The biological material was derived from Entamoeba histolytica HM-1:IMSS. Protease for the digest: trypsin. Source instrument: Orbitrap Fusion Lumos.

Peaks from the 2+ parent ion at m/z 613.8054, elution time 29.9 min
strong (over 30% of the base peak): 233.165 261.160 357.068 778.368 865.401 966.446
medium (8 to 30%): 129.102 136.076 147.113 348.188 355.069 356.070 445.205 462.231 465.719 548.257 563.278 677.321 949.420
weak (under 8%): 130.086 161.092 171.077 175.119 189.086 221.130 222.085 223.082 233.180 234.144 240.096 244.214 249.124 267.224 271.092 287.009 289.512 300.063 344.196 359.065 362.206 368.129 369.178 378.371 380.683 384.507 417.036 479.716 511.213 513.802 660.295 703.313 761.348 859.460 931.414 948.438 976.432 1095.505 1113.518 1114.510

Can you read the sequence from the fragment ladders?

Given a precursor m/z of 613.8054 and a charge of 2+, the neutral mass equals 1225.596 Da.

Take water plus a proton (19.018) as the start and read the y series from the C-terminus:
y1 147.113: +128.095 = K
y2 234.144: +87.031 = S
y3 348.188: +114.044 = N
y4 462.231: +114.043 = N
y5 563.278: +101.047 = T
y6 677.321: +114.043 = N
y7 778.368: +101.047 = T
y8 865.401: +87.033 = S
y9 966.446: +101.045 = T
y10 1113.518: +147.072 = F
From the final y ion to the whole peptide (MH+): 113.09 = L/I

With a proton (1.007) as the starting point, the b ladder from the N-terminus reads:
b2 261.160: +260.153 = possibly F + L/I (order not shown)
b3 362.206: +101.046 = T

Record: peptide LFTSTNTNNSK, matched; mass 1225.594 Da, calculated. The steps do not tell L from I, so the letters chosen there are not shown by the ladders.

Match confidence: 99%
Peak assignments: [(147.113, "y1"), (234.144, "y2"), (348.188, "y3"), (462.231, "y4"), (563.278, "y5"), (677.321, "y6"), (778.368, "y7"), (865.401, "y8"), (966.446, "y9"), (1113.518, "y10"), (261.160, "b2"), (362.206, "b3"), (129.102, "y1-H2O"), (130.086, "y1-NH3"), (445.205, "y4-NH3"), (660.295, "y6-NH3"), (761.348, "y7-NH3"), (380.683, "y7-H2O++"), (948.438, "y9-H2O"), (949.420, "y9-NH3"), (1095.505, "y10-H2O"), (548.257, "y10-H2O++"), (344.196, "b3-H2O"), (976.432, "b9-NH3"), (233.165, "a2"), (161.092, "internal TS-CO"), (171.077, "internal TS-H2O"), (189.086, "internal TS"), (221.130, "internal FT-CO"), (249.124, "internal FT")]